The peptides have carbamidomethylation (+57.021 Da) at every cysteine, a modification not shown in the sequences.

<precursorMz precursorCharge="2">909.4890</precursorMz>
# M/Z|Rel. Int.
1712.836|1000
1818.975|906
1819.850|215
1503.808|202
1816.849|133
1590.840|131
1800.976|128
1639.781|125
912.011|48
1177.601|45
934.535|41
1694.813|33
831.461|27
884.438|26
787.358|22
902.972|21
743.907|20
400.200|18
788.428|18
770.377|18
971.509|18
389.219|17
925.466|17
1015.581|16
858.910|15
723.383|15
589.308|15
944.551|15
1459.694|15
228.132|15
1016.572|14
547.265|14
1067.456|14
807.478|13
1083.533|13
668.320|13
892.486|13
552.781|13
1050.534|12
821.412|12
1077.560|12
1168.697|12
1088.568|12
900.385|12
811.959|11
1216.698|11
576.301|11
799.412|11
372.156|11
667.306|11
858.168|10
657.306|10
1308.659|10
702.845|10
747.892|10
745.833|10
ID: NLSPEEK(hib)QAYIQLAK
Assignment confidence: very weak
Observed mass: 1816.963 Da
Fragment annotation: 228.13 [b2], 884.44 [b7], 934.54 [y8], 1083.53 [b9], 1503.81 [y12], 1590.84 [y13]

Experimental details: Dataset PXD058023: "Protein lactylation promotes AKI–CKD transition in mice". The sample derives from Mus musculus. Sample details: material: kidney. Proteins were subjected to digestion with trypsin. The data come from timsTOF Pro. Note that fragments of known charge are reported as if singly charged.